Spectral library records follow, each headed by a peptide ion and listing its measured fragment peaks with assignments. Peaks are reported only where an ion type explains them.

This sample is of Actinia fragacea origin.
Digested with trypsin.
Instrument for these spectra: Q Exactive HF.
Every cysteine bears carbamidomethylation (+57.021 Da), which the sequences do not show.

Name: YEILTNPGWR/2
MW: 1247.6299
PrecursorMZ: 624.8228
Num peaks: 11
136.075 86 imm Y
175.118 14 y1
215.138 12 int(LT)
265.117 73 a2
293.111 100 b2
406.195 12 b3
515.270 42 y4
629.311 29 y5
730.354 56 y6
843.443 85 y7
956.531 71 y8
Confidence in the match: 0.99

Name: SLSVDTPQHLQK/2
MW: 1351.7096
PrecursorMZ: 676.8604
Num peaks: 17
110.071 58 imm H
129.102 38 y1-18
147.112 31 y1
173.128 100 a2
201.122 58 b2
258.144 17 y2-17
270.143 34 b3-18
288.155 24 b3
302.134 15 int(SVD)
316.149 59 int(VDT)
369.212 17 b4-18
525.313 15 y4
750.420 44 y6
851.470 27 y7
966.493 45 y8
1065.556 18 y9
1152.593 37 y10
Confidence in the match: 0.99